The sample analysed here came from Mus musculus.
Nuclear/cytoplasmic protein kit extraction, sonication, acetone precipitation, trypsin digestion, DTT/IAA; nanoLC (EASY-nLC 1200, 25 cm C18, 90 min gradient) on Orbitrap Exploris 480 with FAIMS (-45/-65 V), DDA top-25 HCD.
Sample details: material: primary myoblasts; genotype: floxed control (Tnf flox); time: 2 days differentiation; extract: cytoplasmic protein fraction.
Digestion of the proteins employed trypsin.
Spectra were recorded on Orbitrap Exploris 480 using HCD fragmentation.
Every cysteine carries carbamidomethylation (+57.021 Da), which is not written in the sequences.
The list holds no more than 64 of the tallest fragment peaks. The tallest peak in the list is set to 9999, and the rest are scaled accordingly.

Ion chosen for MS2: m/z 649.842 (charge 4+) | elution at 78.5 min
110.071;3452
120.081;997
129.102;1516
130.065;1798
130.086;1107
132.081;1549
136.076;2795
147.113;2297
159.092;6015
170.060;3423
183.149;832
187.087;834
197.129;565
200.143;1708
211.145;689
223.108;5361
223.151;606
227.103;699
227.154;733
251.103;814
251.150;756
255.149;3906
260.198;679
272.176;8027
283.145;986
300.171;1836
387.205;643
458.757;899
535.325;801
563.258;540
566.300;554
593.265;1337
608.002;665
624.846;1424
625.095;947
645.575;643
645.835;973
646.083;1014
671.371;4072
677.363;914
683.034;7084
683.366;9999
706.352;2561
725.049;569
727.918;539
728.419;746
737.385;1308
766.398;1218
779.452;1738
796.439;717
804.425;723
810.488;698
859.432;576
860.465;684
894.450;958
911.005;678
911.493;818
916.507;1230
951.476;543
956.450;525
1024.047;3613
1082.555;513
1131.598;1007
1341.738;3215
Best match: WLSYPETQHIPLSQHMLGFALK [secure]
Chemical formula: C122H182N30O31S
Monoisotopic mass: 2595.3308 Da
Share of listed intensity explained: 74%
Bonds covered: 14 of 21
From protein: Cytochrome P450 20A1 (Cyp20a1, Q8BKE6)
Residues: 153-174
Measured neutral mass: 2595.339 Da
Order not fixed by the main ion series: W1-L2, P5-E6, P11-L12, S13-Q14, M16-L17, G18-A20
Fragment assignments: 147.113 y1, 260.198 y2, 535.325 y5, 779.452 y7, 916.507 y8, 458.757 y8++, 1131.598 y10, 566.300 y10++, 1341.738 y12, 671.371 y12++, 727.918 y13++, 796.439 y14++, 860.465 y15++, 911.005 y16++, 1024.047 y18++, 683.034 y18+++, 737.385 y19+++, 766.398 y20+++, 300.171 b2, 387.205 b3, 129.102 y1-H2O, 130.086 y1-NH3, 563.258 b9-NH3++, 272.176 a2, 183.149 internal-IP-CO, 211.145 internal-IP, 223.108 internal-SY-CO, 227.103 internal-PE, 251.103 internal-SY, 251.150 internal-HI, 593.265 internal-PETQH, 706.352 internal-PETQHI, 110.071 imm(H), 120.081 imm(F), 136.076 imm(Y), 159.092 imm(W), 683.366 y18+++ 13C, 728.419 y13++ 13C